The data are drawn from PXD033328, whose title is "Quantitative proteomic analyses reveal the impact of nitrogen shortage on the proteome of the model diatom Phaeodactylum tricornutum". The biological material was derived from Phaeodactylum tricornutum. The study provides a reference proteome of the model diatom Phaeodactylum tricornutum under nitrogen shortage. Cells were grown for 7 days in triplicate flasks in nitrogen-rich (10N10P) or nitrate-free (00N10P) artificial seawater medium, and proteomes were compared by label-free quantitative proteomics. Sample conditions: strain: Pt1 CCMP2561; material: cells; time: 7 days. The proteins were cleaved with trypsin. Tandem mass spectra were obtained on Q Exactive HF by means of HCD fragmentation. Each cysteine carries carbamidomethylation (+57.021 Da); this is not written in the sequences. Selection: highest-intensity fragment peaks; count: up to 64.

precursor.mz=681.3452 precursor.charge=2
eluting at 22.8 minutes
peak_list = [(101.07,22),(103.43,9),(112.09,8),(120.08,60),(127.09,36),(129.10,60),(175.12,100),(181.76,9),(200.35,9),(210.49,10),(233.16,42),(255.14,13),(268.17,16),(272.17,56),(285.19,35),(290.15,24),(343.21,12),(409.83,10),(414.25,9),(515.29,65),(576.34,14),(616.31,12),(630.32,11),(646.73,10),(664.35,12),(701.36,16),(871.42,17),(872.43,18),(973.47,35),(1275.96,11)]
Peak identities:
y1 175.12
y2 272.17
y3 343.21
y4 414.25
y5 515.29
y6 630.32
y7 701.36
y9 872.43
y10 973.47
y2-NH3 255.14
a2 233.16
imm Q 101.07
imm R-NH3 112.09
imm F 120.08
Top candidate: LFQTGNAN(+0.98)TAAPR - 0.99
Calculated mass: 1360.6735 Da; Cleavages seen: 9 of 12; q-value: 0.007; Organism: Phaeodactylum tricornutum; Residues whose order the peaks leave open: L1-Q3, G5-N6